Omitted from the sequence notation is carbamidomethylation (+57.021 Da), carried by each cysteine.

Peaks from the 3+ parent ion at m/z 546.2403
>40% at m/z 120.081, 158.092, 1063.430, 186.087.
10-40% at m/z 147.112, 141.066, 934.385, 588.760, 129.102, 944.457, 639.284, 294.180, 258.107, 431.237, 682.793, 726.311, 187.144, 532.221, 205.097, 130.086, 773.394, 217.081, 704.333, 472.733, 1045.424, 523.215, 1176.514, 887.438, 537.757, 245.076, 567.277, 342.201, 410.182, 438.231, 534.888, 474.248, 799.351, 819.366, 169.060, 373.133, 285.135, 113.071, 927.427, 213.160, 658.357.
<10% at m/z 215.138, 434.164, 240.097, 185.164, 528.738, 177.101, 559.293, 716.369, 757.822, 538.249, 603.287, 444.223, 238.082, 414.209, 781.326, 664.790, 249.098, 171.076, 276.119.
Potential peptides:
* NASSTIEDDHEGSFK	very strong
Elemental formula: C67H101N19O29
Organism: Homo sapiens
Assignments: 147.112 y1 +K; 294.180 y2 +F; 438.231 y4 +GS; 567.277 y5 +E; 704.333 y6 +H; 819.366 y7 +D; 410.182 y7++; 934.385 y8 +D; 1063.430 y9 +E; 532.221 y9++; 1176.514 y10 +I; 588.760 y10++; 639.284 y11++ +T; 682.793 y12++ +S; 726.311 y13++ +S; 186.087 b2 +NA; 129.102 y1-H2O; 130.086 y1-NH3; 1045.424 y9-H2O; 523.215 y9-H2O++; 169.060 b2-NH3; 158.092 a2; 187.144 internal TI-CO; 215.138 internal TI; 217.081 internal ED-CO; 245.076 internal ED; 258.107 internal SST-H2O; 276.119 internal SST; 120.081 Imm-F

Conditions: Biological source: Homo sapiens. Experimental condition: strain: K562; treatment: none (nuclear proteome); extract: nuclear extract, FASP digest; method: label-free, SAX fractionation; fraction: SAX pH 5. Tandem mass spectra were obtained by HCD.